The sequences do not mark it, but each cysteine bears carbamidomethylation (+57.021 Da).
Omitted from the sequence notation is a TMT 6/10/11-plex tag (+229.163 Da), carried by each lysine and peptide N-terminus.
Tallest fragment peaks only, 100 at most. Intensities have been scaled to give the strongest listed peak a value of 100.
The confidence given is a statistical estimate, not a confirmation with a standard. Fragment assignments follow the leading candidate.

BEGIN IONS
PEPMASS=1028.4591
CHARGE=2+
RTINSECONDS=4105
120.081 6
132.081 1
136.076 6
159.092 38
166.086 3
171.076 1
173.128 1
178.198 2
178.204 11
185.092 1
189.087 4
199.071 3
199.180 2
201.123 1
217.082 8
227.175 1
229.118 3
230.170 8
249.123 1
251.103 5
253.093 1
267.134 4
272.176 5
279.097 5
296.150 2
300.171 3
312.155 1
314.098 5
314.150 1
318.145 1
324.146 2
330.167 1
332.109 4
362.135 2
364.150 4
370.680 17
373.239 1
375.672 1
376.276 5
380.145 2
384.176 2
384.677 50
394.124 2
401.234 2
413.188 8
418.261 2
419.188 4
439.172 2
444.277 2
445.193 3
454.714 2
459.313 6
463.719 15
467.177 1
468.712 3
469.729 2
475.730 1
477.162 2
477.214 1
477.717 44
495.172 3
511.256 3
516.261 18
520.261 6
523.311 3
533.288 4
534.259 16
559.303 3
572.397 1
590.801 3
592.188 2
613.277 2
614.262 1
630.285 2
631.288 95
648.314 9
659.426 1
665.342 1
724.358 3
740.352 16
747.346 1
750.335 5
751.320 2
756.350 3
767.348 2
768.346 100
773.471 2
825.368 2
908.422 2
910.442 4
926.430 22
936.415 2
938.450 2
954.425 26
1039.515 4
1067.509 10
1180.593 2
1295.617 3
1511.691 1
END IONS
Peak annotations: 166.09 is y1 | 267.13 is y2 | 401.23 is b2 | 516.26 is b3 | 631.29 is b4 | 768.35 is b5 | 954.43 is b6 | 1067.51 is b7 | 534.26 is b7(2+) | 1180.59 is b8 | 590.80 is b8(2+) | 1295.62 is b9 | 648.31 is b9(2+) | 1511.69 is b11 | 756.35 is b11(2+) | 249.12 is y2-H2O | 364.15 is y3-H2O | 613.28 is b4-H2O | 614.26 is b4-NH3 | 750.34 is b5-H2O | 751.32 is b5-NH3 | 936.42 is b6-H2O | 747.35 is b11-H2O(2+) | 373.24 is a2 | 740.35 is a5 | 926.43 is a6 | 1039.52 is a7 | 189.09 is int(DT-CO) | 199.07 is int(DT-H2O) | 199.18 is int(II-CO) | 201.12 is int(ID-CO) | 217.08 is int(DT) | 227.18 is int(II) | 229.12 is int(ID) | 251.10 is int(DY-CO) | 253.09 is int(DH) | 272.18 is int(WI-CO) | 279.10 is int(DY) | 296.15 is int(HW-CO) | 300.17 is int(WI) | 312.16 is int(IDT-H2O) | 314.10 is int(DTD-H2O) | 324.15 is int(HW) | 330.17 is int(IDT) | 332.11 is int(DTD) | 362.14 is int(TDY-H2O) | 380.15 is int(TDY) | 394.12 is int(DYD) | 439.17 is int(DHW) | 445.19 is int(IDTD) | 495.17 is int(DTDY) | 120.08 is imm. F | 136.08 is imm. Y | 159.09 is imm. W | 230.17 is tag ion
Call: GNDDHWIIDTDYDTF
Est. probability: 0.99
Modified residues: only the fixed ones | Precursor error: -1.2 ppm | Cleavages seen: 11 of 14 | Protein: Retinol-binding protein 4 (Rbp4, Q00724) | Protein positions: 118-132 | Taxon: Mus musculus | Specificity: one end was not made by the enzyme | Residues the ladder does not order: G1-N2, T10-D11, Y12-D13

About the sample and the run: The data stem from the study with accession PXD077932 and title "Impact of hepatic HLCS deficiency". The biological material was derived from Mus musculus. Sample details: run type: fraction series; material: liver; genotype: Hlcs floxed; time: 24 h fasted; tmt mix: eGFP-injected control and iCre-injected Hlcs liver knockout; fraction: 12. Proteolysis was carried out with trypsin. Fragment spectra were generated by HCD and measured on Orbitrap Fusion Lumos.